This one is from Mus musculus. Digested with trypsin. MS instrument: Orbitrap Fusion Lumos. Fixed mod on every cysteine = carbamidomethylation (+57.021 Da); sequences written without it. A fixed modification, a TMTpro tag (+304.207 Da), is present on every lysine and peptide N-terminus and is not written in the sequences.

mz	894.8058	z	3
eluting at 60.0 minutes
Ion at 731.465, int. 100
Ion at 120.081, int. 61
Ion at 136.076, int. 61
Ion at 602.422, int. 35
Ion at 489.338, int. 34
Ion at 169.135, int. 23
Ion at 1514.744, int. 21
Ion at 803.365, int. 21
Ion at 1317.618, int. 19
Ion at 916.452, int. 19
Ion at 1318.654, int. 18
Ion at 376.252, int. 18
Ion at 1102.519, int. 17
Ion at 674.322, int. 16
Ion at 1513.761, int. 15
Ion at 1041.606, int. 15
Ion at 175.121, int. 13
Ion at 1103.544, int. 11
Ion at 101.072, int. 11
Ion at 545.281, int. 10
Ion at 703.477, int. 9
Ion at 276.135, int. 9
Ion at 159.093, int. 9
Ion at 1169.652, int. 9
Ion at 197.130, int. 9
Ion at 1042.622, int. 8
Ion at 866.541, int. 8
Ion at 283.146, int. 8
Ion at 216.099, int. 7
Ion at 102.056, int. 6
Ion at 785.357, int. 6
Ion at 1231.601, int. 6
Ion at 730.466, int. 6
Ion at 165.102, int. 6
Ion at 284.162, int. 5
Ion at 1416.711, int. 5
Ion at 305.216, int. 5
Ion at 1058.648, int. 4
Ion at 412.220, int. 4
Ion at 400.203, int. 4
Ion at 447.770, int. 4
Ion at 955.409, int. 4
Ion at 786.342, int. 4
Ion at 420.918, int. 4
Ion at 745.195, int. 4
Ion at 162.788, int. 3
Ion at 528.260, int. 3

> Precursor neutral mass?
2681.396 Da; that is (m/z − 1.00728) times 3.

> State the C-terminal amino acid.
R, that is, arginine.

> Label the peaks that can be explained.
{"immonium Q": 101.072, "immonium E": 102.056, "immonium F": 120.081, "immonium Y": 136.076, "immonium W": 159.093, "int PV-CO": 169.135, "y1": 175.121, "int PV": 197.130, "int SQ": 216.099, "int FQ": 276.135, "int PVS": 284.162, "cleaved tag": 305.216, "b1": 376.252, "int QPVS": 412.220, "b2": 489.338, "y4-NH3": 528.260, "y4": 545.281, "b3": 602.422, "y5": 674.322, "b4": 731.465, "y6-H2O": 785.357, "y6-NH3": 786.342, "y6": 803.365, "y7": 916.452, "b6": 1041.606, "y8": 1102.519, "b7": 1169.652, "y10": 1317.618, "y11": 1416.711, "y12": 1513.761}

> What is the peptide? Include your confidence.
ALLEYFQPVSQWLEEQNQR
Estimated probability: 99%

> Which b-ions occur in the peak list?
b1, b2, b3, b4, b6 and b7.

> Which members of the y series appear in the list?
y1, y4, y5, y6, y7, y8, y10, y11 and y12.